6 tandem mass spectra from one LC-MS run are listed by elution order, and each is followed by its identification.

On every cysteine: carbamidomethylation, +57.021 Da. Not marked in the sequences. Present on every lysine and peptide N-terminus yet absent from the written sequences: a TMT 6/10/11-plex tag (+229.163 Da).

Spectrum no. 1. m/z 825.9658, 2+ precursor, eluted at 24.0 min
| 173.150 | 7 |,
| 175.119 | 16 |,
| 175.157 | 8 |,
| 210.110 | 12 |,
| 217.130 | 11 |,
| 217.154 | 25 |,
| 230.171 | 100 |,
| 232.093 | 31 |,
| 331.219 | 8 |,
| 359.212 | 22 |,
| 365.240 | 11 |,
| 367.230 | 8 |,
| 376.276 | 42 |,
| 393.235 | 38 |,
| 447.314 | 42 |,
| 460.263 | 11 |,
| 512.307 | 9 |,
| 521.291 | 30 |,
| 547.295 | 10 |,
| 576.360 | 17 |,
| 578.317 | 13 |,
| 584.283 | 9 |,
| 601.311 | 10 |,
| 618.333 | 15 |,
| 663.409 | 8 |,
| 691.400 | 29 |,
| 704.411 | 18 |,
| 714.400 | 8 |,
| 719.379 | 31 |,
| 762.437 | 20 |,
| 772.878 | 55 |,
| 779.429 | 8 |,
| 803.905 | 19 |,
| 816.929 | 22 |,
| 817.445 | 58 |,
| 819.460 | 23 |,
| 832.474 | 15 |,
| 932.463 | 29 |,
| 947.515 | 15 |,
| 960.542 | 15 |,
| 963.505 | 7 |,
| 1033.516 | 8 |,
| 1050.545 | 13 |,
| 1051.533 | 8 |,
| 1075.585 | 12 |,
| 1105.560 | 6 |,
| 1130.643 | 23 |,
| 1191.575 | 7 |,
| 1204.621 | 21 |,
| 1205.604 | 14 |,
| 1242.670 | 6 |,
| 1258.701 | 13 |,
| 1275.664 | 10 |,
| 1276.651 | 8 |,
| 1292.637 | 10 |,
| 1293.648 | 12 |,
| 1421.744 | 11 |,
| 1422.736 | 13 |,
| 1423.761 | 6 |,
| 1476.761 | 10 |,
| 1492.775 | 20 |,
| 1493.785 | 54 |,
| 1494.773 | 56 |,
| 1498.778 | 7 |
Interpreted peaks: 376.276: y(1) +K; 447.314: y(2) +A; 576.360: y(3) +E; 704.411: y(4) +Q; 832.474: y(5) +Q; 960.542: y(6) +Q; 1130.643: y(8) +GL; 1258.701: y(9) +Q; 393.235: b(1) +Y; 521.291: b(2) +Q; 578.317: b(3) +G; 691.400: b(4) +L; 819.460: b(5) +Q; 947.515: b(6) +Q; 1075.585: b(7) +Q; 1204.621: b(8) +E; 1275.664: b(9) +A; 365.240: a(1); 663.409: a(4); 817.445: precursor-NH3^2+; 230.171: cleaved tag
Peptide call: YQGLQQQEAK
Reliability: 99%
Next best: none
Order taken from the database: none

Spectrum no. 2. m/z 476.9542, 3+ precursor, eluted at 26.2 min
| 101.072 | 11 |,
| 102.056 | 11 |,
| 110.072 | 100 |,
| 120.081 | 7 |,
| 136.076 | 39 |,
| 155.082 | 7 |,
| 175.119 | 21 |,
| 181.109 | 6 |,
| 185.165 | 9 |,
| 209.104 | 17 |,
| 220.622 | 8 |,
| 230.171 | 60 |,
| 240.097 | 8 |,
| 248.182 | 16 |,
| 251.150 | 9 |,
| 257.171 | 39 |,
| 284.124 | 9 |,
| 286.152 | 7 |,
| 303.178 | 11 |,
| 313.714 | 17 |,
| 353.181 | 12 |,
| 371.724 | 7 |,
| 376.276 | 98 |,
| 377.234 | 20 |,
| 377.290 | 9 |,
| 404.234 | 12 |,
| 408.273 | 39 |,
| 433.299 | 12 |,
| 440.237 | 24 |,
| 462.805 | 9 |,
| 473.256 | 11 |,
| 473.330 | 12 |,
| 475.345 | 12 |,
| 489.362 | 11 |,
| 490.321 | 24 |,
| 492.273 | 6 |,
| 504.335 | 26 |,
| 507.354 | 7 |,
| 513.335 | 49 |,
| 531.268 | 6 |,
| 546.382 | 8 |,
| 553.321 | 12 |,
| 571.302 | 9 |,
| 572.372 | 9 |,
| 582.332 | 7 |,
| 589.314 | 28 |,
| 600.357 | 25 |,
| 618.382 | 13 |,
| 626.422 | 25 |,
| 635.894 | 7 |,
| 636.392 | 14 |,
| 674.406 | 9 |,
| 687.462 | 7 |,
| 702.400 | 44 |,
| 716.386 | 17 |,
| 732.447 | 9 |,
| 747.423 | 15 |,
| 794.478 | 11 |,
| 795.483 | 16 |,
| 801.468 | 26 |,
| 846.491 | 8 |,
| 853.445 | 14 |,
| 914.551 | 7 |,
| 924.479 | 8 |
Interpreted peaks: 376.276: y(1) +K; 489.362: y(2) +L; 732.447: y(4) +EN; 600.357: b(3) +QEL; 572.372: a(3); 101.072: imm. Q; 102.056: imm. E; 230.171: cleaved tag
Peptide call: QELPENLK
Reliability: 90%
Next best: none
Order taken from the database: Q1-L3, E5-N6
Likely co-fragmented peptide: SQGSLVLHK (3+), giving 513.335: y(2); 589.314: b(4); 626.422: y(3); 702.400: b(5); 801.468: b(6); 914.551: b(7)

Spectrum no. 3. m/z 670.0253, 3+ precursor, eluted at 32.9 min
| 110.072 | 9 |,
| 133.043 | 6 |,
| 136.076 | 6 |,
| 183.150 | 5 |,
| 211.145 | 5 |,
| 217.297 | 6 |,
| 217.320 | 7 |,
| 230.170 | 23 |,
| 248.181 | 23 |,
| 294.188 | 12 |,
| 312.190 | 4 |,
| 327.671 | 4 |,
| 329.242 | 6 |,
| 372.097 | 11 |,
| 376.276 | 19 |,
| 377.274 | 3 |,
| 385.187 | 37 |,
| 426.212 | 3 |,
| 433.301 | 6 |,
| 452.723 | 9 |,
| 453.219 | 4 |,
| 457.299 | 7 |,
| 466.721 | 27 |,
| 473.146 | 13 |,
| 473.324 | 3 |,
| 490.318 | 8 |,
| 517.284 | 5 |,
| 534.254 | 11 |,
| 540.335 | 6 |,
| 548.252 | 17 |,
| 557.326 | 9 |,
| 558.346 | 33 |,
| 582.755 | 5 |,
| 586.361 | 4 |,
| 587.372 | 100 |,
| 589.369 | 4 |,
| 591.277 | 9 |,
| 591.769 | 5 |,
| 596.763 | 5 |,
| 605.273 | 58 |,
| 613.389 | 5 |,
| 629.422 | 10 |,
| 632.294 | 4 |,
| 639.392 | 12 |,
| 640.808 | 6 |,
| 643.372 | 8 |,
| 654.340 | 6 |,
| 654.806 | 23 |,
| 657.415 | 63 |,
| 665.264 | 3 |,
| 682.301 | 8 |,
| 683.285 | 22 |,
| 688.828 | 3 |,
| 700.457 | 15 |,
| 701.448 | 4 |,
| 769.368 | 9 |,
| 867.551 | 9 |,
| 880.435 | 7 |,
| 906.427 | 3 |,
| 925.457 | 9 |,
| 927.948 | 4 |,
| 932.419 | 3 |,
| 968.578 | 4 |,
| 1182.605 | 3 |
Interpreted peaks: 376.276: y(1) +K; 490.318: y(2) +N; 587.372: y(3) +P; 294.188: y(3)^2+; 700.457: y(4) +I; 517.284: b(3) +SEA; 654.340: b(4) +H; 327.671: b(4)^2+; 769.368: b(5) +D; 385.187: b(5)^2+; 466.721: b(6)^2+ +Y; 548.252: b(7)^2+ +Y; 605.273: b(8)^2+ +N; 654.806: b(9)^2+ +V; 596.763: b(8)-NH3^2+; 183.150: int(IP-CO); 211.145: int(IP); 110.072: imm. H; 136.076: imm. Y; 230.170: cleaved tag
Peptide call: SEAHDYYNVIPNK
Reliability: 99%
Next best: none
Order taken from the database: S1-A3

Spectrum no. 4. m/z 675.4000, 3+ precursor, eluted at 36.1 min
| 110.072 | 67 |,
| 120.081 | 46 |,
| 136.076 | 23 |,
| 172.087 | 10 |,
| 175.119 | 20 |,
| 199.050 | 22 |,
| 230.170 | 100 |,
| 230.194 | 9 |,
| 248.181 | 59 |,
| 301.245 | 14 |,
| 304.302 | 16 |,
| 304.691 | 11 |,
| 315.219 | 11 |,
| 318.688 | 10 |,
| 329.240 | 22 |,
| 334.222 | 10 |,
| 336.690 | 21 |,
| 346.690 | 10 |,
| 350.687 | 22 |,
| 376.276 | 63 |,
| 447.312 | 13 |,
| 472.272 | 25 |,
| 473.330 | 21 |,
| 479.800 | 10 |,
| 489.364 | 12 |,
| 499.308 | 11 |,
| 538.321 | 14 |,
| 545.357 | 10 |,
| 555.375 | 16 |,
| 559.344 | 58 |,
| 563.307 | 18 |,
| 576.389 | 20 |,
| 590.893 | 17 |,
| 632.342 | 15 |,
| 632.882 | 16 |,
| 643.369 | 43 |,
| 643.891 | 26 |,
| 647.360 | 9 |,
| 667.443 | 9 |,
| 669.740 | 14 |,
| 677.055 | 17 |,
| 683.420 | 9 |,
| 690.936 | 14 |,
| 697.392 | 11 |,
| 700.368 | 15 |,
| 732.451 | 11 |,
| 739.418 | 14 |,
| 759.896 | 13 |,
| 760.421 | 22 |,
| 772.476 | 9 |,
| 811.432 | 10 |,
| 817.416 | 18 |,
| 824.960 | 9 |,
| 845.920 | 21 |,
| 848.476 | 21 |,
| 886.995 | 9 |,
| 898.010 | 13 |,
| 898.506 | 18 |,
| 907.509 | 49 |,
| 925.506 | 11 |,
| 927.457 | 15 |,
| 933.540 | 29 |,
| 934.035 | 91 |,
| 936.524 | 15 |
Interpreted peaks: 376.276: y(1) +K; 739.418: y(4) +SFE; 907.509: y(6) +PA; 632.882: y(7)^2+ +K; 848.476: y(11)^2+; 329.240: b(1) +V; 760.421: b(5); 559.344: b(6)^2+ +K; 824.960: b(11)^2+; 301.245: a(1); 120.081: imm. F; 230.170: cleaved tag
Peptide call: VTCGIKPASFEK
Reliability: 90%
Next best: none
Order taken from the database: T2-I5, P7-A8, S9-E11

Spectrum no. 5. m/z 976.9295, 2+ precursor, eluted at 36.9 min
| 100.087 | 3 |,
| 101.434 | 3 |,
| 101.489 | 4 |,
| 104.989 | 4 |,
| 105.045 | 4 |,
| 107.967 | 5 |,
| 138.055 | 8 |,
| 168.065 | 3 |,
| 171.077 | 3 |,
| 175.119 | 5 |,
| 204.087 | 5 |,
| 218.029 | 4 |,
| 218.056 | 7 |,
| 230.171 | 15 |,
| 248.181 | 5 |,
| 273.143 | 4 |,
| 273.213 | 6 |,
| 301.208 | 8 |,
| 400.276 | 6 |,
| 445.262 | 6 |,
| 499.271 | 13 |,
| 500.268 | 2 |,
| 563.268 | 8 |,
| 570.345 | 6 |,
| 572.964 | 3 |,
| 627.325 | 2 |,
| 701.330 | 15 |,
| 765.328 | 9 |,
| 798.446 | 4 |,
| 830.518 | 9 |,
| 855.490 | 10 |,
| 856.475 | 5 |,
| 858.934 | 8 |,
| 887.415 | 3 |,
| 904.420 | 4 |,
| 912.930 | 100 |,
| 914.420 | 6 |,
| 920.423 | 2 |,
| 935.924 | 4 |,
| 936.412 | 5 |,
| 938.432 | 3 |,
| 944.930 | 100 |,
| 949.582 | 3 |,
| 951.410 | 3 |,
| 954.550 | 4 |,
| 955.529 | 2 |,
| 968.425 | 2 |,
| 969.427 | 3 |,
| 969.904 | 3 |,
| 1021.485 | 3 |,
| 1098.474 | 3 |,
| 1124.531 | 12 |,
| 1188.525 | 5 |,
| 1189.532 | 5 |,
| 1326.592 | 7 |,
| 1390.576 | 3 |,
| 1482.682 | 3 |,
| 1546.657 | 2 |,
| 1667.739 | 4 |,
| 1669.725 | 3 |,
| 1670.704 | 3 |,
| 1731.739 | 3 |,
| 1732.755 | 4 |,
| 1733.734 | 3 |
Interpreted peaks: 175.119: y(1) +R; 1188.525: y(9); 1390.576: y(11) +SD; 301.208: b(1) +A; 563.268: b(3) +M[+15.9949]D; 765.328: b(5) +SD; 951.410: b(6) +W; 1098.474: b(7) +F; 1124.531: y(9)-CH4SO; 1326.592: y(11)-CH4SO; 499.271: b(3)-CH4SO; 701.330: b(5)-CH4SO; 273.213: a(1); 944.930: precursor-CH4SO^2+; 968.425: precursor-NH3^2+; 230.171: cleaved tag; 1189.532: y(9) iso1
Peptide call: AM[+15.9949]DSDWFAQNYM[+15.9949]GR
Reliability: 90%
Next best: none
Order taken from the database: M2-D3, S4-D5, A8-G13

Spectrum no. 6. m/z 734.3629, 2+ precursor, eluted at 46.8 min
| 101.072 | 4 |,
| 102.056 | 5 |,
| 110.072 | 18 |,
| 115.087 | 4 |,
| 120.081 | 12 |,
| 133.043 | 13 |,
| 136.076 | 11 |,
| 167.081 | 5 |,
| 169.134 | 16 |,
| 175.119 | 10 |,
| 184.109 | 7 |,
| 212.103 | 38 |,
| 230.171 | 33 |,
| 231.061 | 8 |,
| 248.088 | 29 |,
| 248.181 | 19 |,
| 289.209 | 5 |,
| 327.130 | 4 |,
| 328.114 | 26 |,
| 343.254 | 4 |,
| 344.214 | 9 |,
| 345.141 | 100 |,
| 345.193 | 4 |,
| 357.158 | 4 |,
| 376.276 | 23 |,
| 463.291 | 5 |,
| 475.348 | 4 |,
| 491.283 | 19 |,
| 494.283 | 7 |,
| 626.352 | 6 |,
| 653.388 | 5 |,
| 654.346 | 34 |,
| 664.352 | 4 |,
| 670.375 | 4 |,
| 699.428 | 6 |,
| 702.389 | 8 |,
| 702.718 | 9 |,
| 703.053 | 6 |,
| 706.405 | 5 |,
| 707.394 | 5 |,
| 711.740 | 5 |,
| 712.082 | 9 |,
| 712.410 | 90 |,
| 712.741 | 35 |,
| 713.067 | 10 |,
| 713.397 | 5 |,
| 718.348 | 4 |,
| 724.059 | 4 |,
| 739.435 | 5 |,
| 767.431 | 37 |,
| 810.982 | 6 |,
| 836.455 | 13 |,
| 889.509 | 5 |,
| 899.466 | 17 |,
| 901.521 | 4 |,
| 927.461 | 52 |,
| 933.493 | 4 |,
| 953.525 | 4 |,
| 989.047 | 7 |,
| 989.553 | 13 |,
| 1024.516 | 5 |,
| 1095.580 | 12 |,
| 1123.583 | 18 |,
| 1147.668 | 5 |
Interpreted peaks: 248.088: y(2) +ND; 345.141: y(3) +P; 344.214: b(1) +N; 491.283: b(2) +F; 654.346: b(3) +Y; 767.431: b(4) +L; 927.461: b(5) +C; 1024.516: b(6) +P; 1123.583: b(7) +V; 231.061: y(2)-NH3; 327.130: y(3)-H2O; 328.114: y(3)-NH3; 463.291: a(2); 626.352: a(3); 739.435: a(4); 899.466: a(5); 184.109: int(PN-CO); 212.103: int(PN); 357.158: int(CPV); 120.081: imm. F; 133.043: imm. C(cam); 136.076: imm. Y; 230.171: cleaved tag
Peptide call: NFYLCPVPND
Reliability: 99%
Next best: none
Order taken from the database: N9-D10

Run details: Species of origin: Rattus norvegicus. Proteins were subjected to digestion with trypsin. MS instrument: Q Exactive HF | fragmentation: HCD.